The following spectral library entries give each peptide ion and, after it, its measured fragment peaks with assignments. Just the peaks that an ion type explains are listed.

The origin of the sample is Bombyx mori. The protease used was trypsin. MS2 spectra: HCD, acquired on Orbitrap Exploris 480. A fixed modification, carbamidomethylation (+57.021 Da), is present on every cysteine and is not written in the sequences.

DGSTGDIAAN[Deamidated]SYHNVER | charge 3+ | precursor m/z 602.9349
BEGIN PEAKS
m=173.056 h=605 b2
m=175.119 h=571 y1
m=185.129 h=145 int(IA)
m=201.124 h=280 int(DI-CO)
m=229.119 h=144 int(DI)
m=232.093 h=151 a3
m=242.078 h=362 b3-H2O
m=260.088 h=226 b3
m=274.104 h=513 int(TGD)
m=286.141 h=280 int(GDI)
m=327.670 h=266 y5^2
m=343.125 h=226 b4-H2O
m=357.177 h=176 int(GDIA)
m=387.189 h=144 int(TGDI)
m=409.204 h=146 y6^2
m=452.719 h=312 y7^2
m=510.232 h=734 y8^2
m=517.276 h=386 y4
m=545.754 h=696 y9^2
m=581.269 h=658 y10^2
m=637.811 h=149 y11^2
m=654.335 h=411 y5
m=723.836 h=156 y13^2
m=817.397 h=275 y6
m=904.429 h=440 y7
m=1019.456 h=999 y8
m=1090.496 h=790 y9
m=1161.531 h=471 y10
END PEAKS
Match probability: 99%